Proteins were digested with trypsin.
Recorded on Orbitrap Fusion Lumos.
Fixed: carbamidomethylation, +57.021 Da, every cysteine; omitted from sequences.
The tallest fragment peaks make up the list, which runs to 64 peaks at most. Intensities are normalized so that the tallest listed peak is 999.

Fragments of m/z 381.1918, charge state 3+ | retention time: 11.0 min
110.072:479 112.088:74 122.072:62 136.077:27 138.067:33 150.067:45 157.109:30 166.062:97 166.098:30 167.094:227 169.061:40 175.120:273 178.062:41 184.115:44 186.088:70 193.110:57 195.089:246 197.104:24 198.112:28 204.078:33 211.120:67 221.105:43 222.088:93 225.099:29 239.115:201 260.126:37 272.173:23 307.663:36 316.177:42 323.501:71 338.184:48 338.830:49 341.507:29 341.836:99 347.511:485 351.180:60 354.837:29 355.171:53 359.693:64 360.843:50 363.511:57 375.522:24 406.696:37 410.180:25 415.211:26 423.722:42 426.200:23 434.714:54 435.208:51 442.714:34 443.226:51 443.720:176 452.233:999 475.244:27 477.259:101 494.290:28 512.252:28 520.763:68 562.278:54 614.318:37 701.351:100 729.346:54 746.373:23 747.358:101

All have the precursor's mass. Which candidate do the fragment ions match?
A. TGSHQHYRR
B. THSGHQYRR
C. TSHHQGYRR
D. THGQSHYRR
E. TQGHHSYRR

It is D, THGQSHYRR. Matching b and y ions: 4 for A, 5 for B, 3 for C, 8 for D and 4 for E.

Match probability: 0.99
Matched peaks: y1 at 175.12; y3 at 494.29; y4++ at 316.18; y5++ at 359.69; y6++ at 423.72; y7++ at 452.23; y8++ at 520.76; y8+++ at 347.51; b2 at 239.12; y1-H2O at 157.11; y3-NH3 at 477.26; y4-NH3 at 614.32; y4-NH3++ at 307.66; y5-NH3 at 701.35; y5-NH3++ at 351.18; y6-NH3++ at 415.21; y7-H2O++ at 443.23; y7-NH3++ at 443.72; y8-NH3++ at 512.25; b2-H2O at 221.11; a2 at 211.12; parent-NH3+++ at 375.52; internal-HG-CO at 167.09; internal-GQ at 186.09; internal-HG at 195.09; internal-SH-CO at 197.10; internal-SH at 225.10; internal-HGQS at 410.18; immonium H at 110.07; immonium R-NH3 at 112.09; immonium Y at 136.08